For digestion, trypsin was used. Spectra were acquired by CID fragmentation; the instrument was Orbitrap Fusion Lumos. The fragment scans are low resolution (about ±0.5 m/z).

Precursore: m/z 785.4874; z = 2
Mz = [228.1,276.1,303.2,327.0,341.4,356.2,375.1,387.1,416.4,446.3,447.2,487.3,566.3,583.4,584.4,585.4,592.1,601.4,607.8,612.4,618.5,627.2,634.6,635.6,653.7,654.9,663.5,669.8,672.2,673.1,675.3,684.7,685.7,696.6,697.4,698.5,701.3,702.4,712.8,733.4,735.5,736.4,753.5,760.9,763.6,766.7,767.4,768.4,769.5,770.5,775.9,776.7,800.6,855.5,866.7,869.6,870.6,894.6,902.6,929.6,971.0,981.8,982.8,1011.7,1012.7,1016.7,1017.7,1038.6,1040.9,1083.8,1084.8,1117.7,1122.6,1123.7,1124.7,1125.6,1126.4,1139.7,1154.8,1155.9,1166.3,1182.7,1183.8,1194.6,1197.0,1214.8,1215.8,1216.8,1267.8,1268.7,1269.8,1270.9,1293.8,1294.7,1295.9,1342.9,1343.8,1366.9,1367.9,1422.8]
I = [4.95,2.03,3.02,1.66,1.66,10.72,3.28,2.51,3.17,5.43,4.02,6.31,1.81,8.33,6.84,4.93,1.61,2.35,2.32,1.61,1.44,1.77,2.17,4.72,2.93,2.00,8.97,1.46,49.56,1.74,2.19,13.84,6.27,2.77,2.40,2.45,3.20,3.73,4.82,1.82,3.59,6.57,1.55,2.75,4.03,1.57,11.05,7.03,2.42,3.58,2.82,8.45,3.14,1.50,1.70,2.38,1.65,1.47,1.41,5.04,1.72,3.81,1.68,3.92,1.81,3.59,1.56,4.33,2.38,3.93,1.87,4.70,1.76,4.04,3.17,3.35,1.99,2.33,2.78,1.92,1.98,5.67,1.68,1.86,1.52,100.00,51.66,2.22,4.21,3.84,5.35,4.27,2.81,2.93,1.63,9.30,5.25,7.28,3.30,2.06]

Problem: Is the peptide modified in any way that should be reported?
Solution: No, nothing to report.

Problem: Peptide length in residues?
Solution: The peptide has 15 residues.

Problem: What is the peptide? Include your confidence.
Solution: VKKPTSEVTIALVGK
Confidence: 99%

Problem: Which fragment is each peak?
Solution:
  228.1 b2
  303.2 y3
  356.2 b3
  416.4 y4
  487.3 y5
  583.4 y6-NH3
  672.2 y13++
  770.5 b7
  776.7 prec-H2O++
  800.6 y8
  869.6 b8
  870.6 b8 M+1
  929.6 y9
  1016.7 y10
  1017.7 y10 M+1
  1117.7 y11
  1154.8 b11
  1155.9 b11 M+1
  1214.8 y12
  1215.8 y12 M+1
  1267.8 b12
  1268.7 b12 M+1
  1342.9 y13
  1343.8 y13 M+1
  1366.9 b13
  1367.9 b13 M+1

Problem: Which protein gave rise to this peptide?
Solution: CTP synthase (pyrG, U1GHT5), residues 279 to 293.

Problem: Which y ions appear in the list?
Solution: y3, y4, y5, y8, y9, y10, y11, y12 and y13.

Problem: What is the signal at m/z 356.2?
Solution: Ion b3 is the peak at m/z 356.2: the first 3 residues (VKK), charge 1+.

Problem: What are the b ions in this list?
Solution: b2, b3, b7, b8, b11, b12 and b13.